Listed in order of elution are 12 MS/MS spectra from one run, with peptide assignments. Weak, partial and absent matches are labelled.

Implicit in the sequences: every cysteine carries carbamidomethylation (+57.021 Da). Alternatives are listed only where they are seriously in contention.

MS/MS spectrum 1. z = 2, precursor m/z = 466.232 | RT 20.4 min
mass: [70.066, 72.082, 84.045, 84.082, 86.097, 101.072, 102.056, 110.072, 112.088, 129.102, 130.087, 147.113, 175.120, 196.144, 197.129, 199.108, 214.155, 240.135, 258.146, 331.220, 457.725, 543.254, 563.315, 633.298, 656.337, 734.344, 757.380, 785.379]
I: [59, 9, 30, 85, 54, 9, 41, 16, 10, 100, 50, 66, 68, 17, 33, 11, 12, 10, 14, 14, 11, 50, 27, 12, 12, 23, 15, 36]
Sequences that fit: no confident match

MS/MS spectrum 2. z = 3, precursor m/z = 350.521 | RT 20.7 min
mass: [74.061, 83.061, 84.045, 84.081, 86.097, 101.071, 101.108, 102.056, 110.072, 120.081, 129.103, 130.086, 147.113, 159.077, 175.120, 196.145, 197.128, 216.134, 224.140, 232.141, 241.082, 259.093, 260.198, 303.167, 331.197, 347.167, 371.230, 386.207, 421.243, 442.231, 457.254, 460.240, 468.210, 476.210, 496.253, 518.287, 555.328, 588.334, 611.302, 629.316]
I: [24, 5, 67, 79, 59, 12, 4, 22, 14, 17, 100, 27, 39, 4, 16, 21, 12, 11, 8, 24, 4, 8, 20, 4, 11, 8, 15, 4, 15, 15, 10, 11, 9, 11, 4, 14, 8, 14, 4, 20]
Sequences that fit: {"KSSTQEEIK": 0.85}
Labelled peaks: 147.113 is y1; 74.061 is y1²⁺; 260.198 is y2; 518.287 is y4; 216.134 is b2; 303.167 is b3; 129.103 is y1-H2O; 130.086 is y1-NH3; 371.230 is y3-H2O; 629.316 is y5-NH3; 386.207 is b4-H2O; 101.108 is a1; 84.045 is Imm-E-H2O; 84.081 is Imm-K-NH3; 86.097 is Imm-L/I; 101.071 is Imm-Q; 102.056 is Imm-E

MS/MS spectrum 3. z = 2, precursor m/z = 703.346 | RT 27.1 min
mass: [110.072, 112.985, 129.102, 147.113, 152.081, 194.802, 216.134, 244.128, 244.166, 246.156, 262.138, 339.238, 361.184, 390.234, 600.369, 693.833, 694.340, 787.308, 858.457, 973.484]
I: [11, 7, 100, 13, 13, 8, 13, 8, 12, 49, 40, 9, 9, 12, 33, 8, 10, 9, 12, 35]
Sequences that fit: unidentified

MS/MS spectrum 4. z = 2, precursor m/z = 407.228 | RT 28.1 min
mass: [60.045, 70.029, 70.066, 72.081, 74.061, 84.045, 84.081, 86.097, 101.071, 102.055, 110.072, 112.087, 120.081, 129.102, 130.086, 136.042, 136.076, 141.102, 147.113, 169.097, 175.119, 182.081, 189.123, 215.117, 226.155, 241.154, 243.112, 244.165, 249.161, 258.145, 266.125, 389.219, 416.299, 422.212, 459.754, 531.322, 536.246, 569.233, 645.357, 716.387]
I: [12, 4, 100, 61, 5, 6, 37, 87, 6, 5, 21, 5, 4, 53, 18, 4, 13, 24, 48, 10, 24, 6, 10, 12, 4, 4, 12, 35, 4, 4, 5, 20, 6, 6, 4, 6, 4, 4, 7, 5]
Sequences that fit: {"KPEQSPK": 0.20, "PASSAGVPK": 0.15}
Labelled peaks (top candidate): 147.113 is y1; 244.165 is y2; 226.155 is b2; 129.102 is y1-H2O; 130.086 is y1-NH3; 60.045 is Imm-S; 70.066 is Imm-P; 84.045 is Imm-E-H2O; 84.081 is Imm-K-NH3; 101.071 is Imm-Q; 102.055 is Imm-E

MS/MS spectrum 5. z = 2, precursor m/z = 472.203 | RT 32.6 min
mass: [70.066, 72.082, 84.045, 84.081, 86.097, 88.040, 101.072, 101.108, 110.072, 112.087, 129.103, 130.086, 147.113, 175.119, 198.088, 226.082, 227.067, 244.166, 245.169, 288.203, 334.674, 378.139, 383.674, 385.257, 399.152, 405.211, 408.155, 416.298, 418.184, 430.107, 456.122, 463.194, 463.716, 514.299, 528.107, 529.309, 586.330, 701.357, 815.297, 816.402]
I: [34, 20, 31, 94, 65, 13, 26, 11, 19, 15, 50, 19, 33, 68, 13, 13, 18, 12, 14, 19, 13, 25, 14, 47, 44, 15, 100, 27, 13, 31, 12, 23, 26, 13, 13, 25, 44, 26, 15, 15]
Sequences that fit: no confident match

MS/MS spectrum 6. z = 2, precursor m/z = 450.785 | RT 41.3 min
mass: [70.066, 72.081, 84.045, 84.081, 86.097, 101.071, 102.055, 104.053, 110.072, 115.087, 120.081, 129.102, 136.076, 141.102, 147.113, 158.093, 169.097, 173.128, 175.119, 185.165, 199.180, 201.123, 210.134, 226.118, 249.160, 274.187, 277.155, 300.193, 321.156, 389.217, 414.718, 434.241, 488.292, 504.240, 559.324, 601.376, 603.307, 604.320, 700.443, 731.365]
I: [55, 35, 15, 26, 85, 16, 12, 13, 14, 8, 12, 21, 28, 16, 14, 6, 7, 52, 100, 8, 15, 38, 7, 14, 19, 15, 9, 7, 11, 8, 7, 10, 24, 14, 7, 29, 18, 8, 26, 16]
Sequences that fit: {"SLVLANKR": 0.60}
Labelled peaks: 175.119 is y1; 488.292 is y4; 601.376 is y5; 700.443 is y6; 201.123 is b2; 300.193 is b3; 158.093 is y1-NH3; 173.128 is a2; 72.081 is Imm-V; 84.081 is Imm-K-NH3; 86.097 is Imm-L/I

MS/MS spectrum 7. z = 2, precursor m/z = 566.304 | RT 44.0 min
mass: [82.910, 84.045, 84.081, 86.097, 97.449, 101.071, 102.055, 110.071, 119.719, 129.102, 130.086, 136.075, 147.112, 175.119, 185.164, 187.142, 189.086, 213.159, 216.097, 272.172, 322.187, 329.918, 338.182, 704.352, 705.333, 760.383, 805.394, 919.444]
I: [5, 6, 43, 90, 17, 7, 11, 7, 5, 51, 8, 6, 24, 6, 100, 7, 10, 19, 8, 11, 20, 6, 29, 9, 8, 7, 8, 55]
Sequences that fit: {"LVNTNENLSK": 0.85}
Labelled peaks: 147.112 is y1; 704.352 is y6; 805.394 is y7; 919.444 is y8; 213.159 is b2; 129.102 is y1-H2O; 130.086 is y1-NH3; 185.164 is a2; 216.097 is internal-NT; 84.045 is Imm-E-H2O; 84.081 is Imm-K-NH3; 86.097 is Imm-L/I; 102.055 is Imm-E

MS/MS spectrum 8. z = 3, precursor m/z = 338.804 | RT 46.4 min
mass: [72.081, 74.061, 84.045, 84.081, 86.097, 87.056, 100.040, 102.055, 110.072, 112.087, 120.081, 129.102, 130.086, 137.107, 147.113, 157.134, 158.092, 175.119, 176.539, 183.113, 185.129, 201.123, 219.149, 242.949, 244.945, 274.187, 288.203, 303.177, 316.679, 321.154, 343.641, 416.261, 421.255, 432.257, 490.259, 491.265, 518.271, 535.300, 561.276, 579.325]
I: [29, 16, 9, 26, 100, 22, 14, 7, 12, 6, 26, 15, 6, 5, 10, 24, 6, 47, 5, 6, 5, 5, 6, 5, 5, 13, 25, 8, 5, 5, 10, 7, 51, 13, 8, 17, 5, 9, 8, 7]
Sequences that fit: not identified

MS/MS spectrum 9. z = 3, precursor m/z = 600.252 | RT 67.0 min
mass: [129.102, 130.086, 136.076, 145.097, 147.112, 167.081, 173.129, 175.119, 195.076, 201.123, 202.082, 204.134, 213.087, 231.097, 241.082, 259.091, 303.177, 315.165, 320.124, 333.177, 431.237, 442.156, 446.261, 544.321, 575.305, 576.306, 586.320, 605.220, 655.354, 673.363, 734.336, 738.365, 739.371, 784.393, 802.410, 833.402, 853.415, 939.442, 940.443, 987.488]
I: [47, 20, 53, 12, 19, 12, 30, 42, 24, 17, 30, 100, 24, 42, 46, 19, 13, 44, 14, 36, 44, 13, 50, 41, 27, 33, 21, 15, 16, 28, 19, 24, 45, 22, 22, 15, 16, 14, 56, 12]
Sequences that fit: not identified

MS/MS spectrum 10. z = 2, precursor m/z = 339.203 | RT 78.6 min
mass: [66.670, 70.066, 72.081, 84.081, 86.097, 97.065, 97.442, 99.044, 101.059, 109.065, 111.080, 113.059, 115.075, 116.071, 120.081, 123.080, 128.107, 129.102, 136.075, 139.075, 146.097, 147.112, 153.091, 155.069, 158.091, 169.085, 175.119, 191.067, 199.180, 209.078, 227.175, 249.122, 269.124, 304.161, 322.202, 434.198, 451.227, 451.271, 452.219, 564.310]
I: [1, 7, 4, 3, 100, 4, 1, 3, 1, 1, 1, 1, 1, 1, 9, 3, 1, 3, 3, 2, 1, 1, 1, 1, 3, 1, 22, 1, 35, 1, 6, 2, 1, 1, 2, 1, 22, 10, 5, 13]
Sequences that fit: not identified

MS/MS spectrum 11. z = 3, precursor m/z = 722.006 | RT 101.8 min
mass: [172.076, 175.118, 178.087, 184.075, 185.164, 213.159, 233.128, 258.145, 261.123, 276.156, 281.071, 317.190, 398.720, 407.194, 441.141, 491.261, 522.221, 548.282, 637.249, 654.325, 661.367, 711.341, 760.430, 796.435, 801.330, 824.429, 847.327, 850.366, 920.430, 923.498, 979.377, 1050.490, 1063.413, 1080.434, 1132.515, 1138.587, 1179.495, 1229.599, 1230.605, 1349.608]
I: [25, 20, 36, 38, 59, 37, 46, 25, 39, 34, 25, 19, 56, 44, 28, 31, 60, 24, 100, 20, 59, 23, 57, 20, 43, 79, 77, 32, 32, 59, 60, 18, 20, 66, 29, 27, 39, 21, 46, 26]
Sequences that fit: no confident match

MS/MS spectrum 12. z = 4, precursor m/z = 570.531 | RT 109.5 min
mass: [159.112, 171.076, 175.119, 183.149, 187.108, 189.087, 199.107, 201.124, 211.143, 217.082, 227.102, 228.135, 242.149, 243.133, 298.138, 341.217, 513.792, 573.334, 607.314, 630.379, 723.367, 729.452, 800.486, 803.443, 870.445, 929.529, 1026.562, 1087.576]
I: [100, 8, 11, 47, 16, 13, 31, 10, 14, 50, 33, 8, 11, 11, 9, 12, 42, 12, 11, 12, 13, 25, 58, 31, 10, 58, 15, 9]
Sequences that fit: unknown

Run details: Sample: Mus musculus. Sample conditions: material: whole brain lysate immunoprecipitate; treatment: control IgG IP; extract: gel plug in-gel tryptic digest. Proteins were cut into peptides with trypsin. The mass spectrometer was Q Exactive Plus.